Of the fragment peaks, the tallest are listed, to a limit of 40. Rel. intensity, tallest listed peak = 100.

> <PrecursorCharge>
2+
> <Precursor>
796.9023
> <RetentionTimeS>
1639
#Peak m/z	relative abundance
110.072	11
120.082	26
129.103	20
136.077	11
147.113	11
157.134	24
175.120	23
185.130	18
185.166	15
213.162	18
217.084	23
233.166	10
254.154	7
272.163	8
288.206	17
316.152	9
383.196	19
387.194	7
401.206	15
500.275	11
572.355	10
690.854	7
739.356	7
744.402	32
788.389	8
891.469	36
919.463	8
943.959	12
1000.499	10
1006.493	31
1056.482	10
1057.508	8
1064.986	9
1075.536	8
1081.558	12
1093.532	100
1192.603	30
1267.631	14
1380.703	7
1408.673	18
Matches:
1) ALSEVSDFGDNAVLR	0.99
Theoretical neutral mass: 1591.7842 Da
Error: +3.7 ppm
From protein: HEPN (DEACI_0238, A0A8S0WDW1)
Organism: Acididesulfobacillus acetoxydans
Neutral mass: 1591.790 Da
Residues the ladder does not order: A1-L2, G9-D10, N11-V13
Fragment ions: 175.12 -> y1; 288.21 -> y2; 572.36 -> y5; 744.40 -> y7; 891.47 -> y8; 1006.49 -> y9; 1093.53 -> y10; 1192.60 -> y11; 1408.67 -> y13; 185.13 -> b2; 272.16 -> b3; 401.21 -> b4; 500.28 -> b5; 1075.54 -> y10-H2O; 254.15 -> b3-H2O; 383.20 -> b4-H2O; 157.13 -> a2; 788.39 -> parent-NH3(2+); 185.17 -> int VL-CO; 213.16 -> int VL; 217.08 -> int SE; 316.15 -> int SEV; 120.08 -> F immonium

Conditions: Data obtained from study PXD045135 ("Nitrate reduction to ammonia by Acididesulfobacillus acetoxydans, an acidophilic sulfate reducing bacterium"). Sample origin: Acididesulfobacillus acetoxydans. Conditions of this sample: strain: DSM 29876; material: cells; medium: anoxic basal medium with glycerol and yeast extract; time: mid-exponential phase; treatment: nitrate as electron acceptor (20 mM nitrate). Digestion of the proteins employed trypsin. Instrument = Orbitrap Exploris 480; fragmentation = HCD.